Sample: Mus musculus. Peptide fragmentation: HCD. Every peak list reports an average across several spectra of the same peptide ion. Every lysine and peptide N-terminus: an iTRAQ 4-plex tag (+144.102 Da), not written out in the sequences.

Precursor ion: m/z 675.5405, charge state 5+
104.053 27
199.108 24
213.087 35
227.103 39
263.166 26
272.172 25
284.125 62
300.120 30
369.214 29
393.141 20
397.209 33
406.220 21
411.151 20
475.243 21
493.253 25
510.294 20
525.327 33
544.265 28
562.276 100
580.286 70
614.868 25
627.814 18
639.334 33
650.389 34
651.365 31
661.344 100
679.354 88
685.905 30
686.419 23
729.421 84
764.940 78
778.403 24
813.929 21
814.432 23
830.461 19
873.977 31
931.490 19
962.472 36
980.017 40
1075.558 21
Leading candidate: GFGSSVPEGLIEPDSMASAASALHLLS[Phospho]PRPR
Reliability: leaning, 80%
Runners-up: GFGSSVPEGLIEPDSMASAAS[Phospho]ALHLLSPRPR (doubtful, 15%)
These differ only in where the modification sits.
Interpreted peaks, taking the likeliest candidate: {"y2+": 272.17, "y4+": 525.33, "y4++": 263.17, "y14++": 778.40, "y15++": 813.93, "b3+": 406.22, "b4+": 493.25, "b5+": 580.29, "b6+": 679.35, "b9+": 962.47, "b10+": 1075.56, "y11-H3PO4++": 614.87, "y12-H3PO4++": 650.39, "y13-H3PO4++": 685.91, "y14-H3PO4++": 729.42, "y15-H3PO4++": 764.94, "y16-H3PO4++": 830.46, "y17-H3PO4++": 873.98, "y18-H3PO4++": 931.49, "y19-H3PO4++": 980.02, "b4-H2O+": 475.24, "b5-H2O+": 562.28, "b6-H2O+": 661.34, "a6+": 651.37, "internal PE-CO": 199.11, "internal PD": 213.09, "internal PE": 227.10, "internal PEG": 284.13, "internal PDS": 300.12, "internal PEGL": 397.21, "internal PEGLI": 510.29, "internal PEGLIE": 639.33, "immonium M": 104.05, "y15++ isotope": 814.43}